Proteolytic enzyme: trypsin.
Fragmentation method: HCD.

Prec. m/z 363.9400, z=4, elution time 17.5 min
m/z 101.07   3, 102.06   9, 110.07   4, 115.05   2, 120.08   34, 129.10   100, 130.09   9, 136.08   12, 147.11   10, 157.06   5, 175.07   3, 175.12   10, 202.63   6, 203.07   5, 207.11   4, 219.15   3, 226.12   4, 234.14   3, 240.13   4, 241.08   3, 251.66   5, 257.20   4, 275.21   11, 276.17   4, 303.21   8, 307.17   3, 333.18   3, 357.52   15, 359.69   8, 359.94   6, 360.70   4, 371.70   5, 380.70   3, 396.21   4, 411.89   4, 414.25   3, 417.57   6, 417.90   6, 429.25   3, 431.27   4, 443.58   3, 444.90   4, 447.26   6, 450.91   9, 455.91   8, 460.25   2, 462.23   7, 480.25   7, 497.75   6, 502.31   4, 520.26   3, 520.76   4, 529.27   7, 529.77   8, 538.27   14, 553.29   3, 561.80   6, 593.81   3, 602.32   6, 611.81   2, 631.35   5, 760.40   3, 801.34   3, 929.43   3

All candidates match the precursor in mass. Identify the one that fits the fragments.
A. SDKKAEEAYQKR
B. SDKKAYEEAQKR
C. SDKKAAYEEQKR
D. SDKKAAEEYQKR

B, that is, SDKKAYEEAQKR. Match counts for b and y ions: 10 for A, 14 for B, 9 for C and 9 for D.

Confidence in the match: 99%
Identified fragments:
immonium Y 136.08
y1 175.12
immonium E 102.06
y2 303.21
p-NH3++++ 359.69
y11+++ 455.91
y7++ 462.23
y10+++ M+1 417.90
p-NH3++++ M+1 359.94
y9++ 561.80
y10+++ 417.57
y8++ 497.75
y6-H2O++ 371.70
y4++ 251.66
b2 203.07
y5 631.35
y4 502.31
y3 431.27
immonium Q 101.07
y5-H2O++ 307.17
y6 760.40
a2 175.07
y6++ 380.70
y9-NH3++ 553.29
y3-NH3 414.25